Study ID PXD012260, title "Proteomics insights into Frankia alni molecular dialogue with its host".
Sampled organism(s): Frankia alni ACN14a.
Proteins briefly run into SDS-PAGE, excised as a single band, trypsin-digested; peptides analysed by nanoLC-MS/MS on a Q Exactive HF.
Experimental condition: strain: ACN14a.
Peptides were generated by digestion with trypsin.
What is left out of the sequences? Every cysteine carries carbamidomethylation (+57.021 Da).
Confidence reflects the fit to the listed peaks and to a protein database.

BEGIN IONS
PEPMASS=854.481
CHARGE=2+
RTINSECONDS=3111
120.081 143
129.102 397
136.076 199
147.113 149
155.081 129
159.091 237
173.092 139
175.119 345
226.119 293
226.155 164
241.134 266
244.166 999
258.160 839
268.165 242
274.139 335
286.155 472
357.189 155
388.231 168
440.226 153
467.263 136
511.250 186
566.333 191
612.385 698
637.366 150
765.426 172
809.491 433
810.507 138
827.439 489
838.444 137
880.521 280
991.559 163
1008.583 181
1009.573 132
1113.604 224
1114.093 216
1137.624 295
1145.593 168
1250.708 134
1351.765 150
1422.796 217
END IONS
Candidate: WVATLEQAGPQIAVPK
Match probability: 90%
Modifications: none; Formula: C79H126N20O22; Share of listed intensity explained: 58%; Cleavages seen: 9 of 15; Neutral mass: 1706.947 Da
Ions assigned:
  147.113 y1 +K
  244.166 y2 +P
  809.491 y8
  880.521 y9 +A
  1008.583 y10 +Q
  1137.624 y11 +E
  1250.708 y12 +L
  1351.765 y13 +T
  1422.796 y14 +A
  286.155 b2 +WV
  357.189 b3 +A
  129.102 y1-H2O
  226.155 y2-H2O
  991.559 y10-NH3
  440.226 b4-H2O
  258.160 a2
  155.081 internal-GP
  173.092 internal-AT
  226.119 internal-PQ
  268.165 internal-AVP
  159.091 W immonium